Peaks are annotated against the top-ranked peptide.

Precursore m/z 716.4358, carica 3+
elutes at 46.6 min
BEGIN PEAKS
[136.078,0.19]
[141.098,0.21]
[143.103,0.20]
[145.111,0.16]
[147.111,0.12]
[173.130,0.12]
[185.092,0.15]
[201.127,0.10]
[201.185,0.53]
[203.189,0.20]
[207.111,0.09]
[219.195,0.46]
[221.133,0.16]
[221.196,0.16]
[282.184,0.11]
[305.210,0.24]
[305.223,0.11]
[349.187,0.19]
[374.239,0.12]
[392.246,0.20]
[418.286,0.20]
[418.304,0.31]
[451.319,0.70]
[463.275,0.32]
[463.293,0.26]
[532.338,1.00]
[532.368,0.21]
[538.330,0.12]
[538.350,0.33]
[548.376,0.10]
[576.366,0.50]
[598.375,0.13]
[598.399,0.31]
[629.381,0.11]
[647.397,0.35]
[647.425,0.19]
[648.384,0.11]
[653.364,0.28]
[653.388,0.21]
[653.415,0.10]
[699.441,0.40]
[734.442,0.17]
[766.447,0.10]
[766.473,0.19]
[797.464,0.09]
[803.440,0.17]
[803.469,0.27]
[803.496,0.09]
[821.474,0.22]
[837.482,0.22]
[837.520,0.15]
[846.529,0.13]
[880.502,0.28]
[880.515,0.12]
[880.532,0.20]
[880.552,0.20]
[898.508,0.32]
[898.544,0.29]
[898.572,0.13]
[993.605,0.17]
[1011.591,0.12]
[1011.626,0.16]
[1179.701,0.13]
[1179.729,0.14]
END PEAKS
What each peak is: 418.304: b1 | 451.319: y1 | 532.338: b2 | 538.350: y2 | 629.381: b3 | 653.388: y3 | 766.473: y4 | 837.482: y5 | 880.515: b6-H2O | 898.544: b6 | 993.605: b7-H2O | 1011.626: b7 | 1179.701: b9-H2O
Suggested sequence: (itraq8)-LNPPATIVSIALDSK(itraq8)
Reliability: 99%
Modifications: an iTRAQ 8-plex tag on the N-terminus and an iTRAQ 8-plex tag on K15
Formula: C83[13C]14H167N23[15N]2O28
Monoisotopic mass: 2146.2823 Da
Matched intensity: 28%
Backbone bonds with an ion: 10 of 14
Measured neutral mass: 2146.286 Da
Order not fixed by the main ion series: P4-T6, V8-I10
Likely also present: (itraq8)-SALASSFETTFTFK(itraq8)/3 at m/z 715.73, with 576.366: b3 | 699.441: y3 | 734.442: b5 | 821.474: b6

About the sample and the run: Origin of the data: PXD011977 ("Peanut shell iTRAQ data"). Biological source: Arachis hypogaea. Recorded for this sample: run type: fraction series; material: shell; extract: high-pH reversed-phase peptide fraction; itraq channels: mixed treatment conditions. Cleaved with trypsin. The peptides were measured on TripleTOF 5600.